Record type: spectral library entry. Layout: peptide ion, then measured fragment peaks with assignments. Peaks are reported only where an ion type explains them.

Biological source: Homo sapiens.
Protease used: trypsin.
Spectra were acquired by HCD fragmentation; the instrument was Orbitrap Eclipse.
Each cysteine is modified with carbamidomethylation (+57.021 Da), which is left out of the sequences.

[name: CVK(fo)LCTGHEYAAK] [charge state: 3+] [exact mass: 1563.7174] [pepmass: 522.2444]
Peak|质荷比|相对强度|归属
1|129.102|44|y1-H2O
2|130.086|22|y1-NH3
3|133.043|37|a1
4|136.075|30|Imm-Y
5|145.097|25|y3++
6|147.113|29|y1
7|218.150|13|y2
8|232.111|100|a2
9|260.106|16|b2
10|416.197|16|b3
11|452.251|14|y4
12|518.730|26|y9++
13|575.271|22|y10++
14|581.291|14|y5
15|653.320|20|y11++
16|653.816|28|y11++ isotope
17|718.353|13|y6
18|775.379|23|y7
19|876.423|22|y8
20|1036.449|25|y9
21|1149.532|8|y10
How sure: 90%